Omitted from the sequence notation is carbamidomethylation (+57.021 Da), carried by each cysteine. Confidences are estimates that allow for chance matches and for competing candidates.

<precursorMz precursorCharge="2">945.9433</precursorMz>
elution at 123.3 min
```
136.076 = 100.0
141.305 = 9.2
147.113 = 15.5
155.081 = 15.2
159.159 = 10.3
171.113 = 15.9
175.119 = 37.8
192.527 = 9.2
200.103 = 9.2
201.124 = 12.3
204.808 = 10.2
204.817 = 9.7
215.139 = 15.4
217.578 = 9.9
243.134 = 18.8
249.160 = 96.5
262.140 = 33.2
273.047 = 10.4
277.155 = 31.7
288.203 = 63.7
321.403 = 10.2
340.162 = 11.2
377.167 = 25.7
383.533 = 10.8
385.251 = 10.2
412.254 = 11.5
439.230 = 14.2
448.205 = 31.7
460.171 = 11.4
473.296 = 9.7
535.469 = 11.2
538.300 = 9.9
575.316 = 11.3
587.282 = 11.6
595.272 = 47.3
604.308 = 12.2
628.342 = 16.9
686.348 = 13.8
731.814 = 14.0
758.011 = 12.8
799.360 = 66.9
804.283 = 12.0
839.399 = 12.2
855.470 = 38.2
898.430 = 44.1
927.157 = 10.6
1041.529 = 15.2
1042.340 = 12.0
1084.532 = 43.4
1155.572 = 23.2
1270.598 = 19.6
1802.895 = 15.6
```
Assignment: YITDQDASVVGFFADDK
Confidence: 99%
Lower-ranked matches: n/a
Modifications: none | Calculated monoisotopic mass: 1889.8683 Da | Intensity explained: 52% | Bond coverage: 11 of 16
Ions assigned:
```
136.076 = 100.0 (imm. Y)
141.305 = 9.2 (unassigned)
147.113 = 15.5 (y1)
155.081 = 15.2 (unassigned)
159.159 = 10.3 (unassigned)
171.113 = 15.9 (unassigned)
175.119 = 37.8 (unassigned)
192.527 = 9.2 (unassigned)
200.103 = 9.2 (unassigned)
201.124 = 12.3 (unassigned)
204.808 = 10.2 (unassigned)
204.817 = 9.7 (unassigned)
215.139 = 15.4 (int(IT))
217.578 = 9.9 (unassigned)
243.134 = 18.8 (unassigned)
249.160 = 96.5 (a2)
262.140 = 33.2 (y2)
273.047 = 10.4 (unassigned)
277.155 = 31.7 (b2)
288.203 = 63.7 (unassigned)
321.403 = 10.2 (unassigned)
340.162 = 11.2 (unassigned)
377.167 = 25.7 (y3)
383.533 = 10.8 (unassigned)
385.251 = 10.2 (unassigned)
412.254 = 11.5 (unassigned)
439.230 = 14.2 (unassigned)
448.205 = 31.7 (y4)
460.171 = 11.4 (int(TDQD))
473.296 = 9.7 (unassigned)
535.469 = 11.2 (unassigned)
538.300 = 9.9 (unassigned)
575.316 = 11.3 (unassigned)
587.282 = 11.6 (unassigned)
595.272 = 47.3 (y5)
604.308 = 12.2 (unassigned)
628.342 = 16.9 (unassigned)
686.348 = 13.8 (unassigned)
731.814 = 14.0 (unassigned)
758.011 = 12.8 (unassigned)
799.360 = 66.9 (y7)
804.283 = 12.0 (unassigned)
839.399 = 12.2 (unassigned)
855.470 = 38.2 (unassigned)
898.430 = 44.1 (y8)
927.157 = 10.6 (unassigned)
1041.529 = 15.2 (unassigned)
1042.340 = 12.0 (unassigned)
1084.532 = 43.4 (y10)
1155.572 = 23.2 (y11)
1270.598 = 19.6 (y12)
1802.895 = 15.6 (unassigned)
```

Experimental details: Sample origin: Dicentrarchus labrax. The proteins underwent trypsin digestion. Mass spectrometer: Q Exactive.